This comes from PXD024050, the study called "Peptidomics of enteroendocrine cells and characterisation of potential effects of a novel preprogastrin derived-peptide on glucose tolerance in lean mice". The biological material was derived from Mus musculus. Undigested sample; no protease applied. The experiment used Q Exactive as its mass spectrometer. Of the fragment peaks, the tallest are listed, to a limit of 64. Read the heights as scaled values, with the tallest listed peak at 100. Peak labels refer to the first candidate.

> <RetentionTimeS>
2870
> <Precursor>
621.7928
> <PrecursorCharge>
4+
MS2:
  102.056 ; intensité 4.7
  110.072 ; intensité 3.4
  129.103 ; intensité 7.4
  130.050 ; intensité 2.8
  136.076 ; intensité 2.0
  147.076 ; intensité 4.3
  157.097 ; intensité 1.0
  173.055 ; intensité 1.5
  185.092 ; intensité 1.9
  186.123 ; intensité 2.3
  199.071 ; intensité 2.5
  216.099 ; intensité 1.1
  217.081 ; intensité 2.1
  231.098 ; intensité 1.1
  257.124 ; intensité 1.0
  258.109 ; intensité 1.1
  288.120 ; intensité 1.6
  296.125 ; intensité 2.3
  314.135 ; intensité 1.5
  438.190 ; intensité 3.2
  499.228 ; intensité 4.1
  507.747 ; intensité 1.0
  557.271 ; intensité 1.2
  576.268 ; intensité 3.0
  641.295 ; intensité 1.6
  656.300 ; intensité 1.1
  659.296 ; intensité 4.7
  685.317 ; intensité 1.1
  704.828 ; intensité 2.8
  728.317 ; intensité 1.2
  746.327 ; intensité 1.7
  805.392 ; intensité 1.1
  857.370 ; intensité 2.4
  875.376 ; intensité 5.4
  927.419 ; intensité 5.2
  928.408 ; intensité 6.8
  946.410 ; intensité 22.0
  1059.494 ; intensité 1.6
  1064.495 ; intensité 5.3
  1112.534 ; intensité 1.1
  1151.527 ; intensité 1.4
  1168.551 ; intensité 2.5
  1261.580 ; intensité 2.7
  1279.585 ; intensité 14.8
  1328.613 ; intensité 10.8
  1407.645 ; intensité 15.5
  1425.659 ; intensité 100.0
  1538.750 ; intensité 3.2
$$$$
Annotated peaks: 102.056 Imm-E; 110.072 Imm-H; 130.050 y1-NH3; 147.076 y1; 157.097 internal PS-CO; 173.055 b2; 185.092 internal PS; 186.123 internal GK; 199.071 internal SE-H2O; 216.099 internal SQ; 217.081 internal SE; 231.098 internal TE; 257.124 y2-H2O; 258.109 y2-NH3; 288.120 internal EAS; 296.125 internal PSE-H2O; 314.135 internal PSE; 438.190 b9^2; 499.228 y4; 641.295 b7-H2O; 656.300 y12-NH3^2; 659.296 b7; 704.828 y13-NH3^2; 728.317 b8-H2O; 746.327 b8; 805.392 y15^2; 857.370 b9-H2O; 875.376 b9; 927.419 y8; 928.408 b10-H2O; 946.410 b10; 1059.494 b11; 1112.534 y10; 1328.613 y12; 1407.645 y13-H2O; 1425.659 y13; 1538.750 y14
Potential peptides:
  GDGKTEASEALPSEGKGELEHSQQ (0.90)
PTMs: none
Chemical formula: C101H162N30O43
Precursor error: +0.4 ppm
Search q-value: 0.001
Observed mass: 2483.142 Da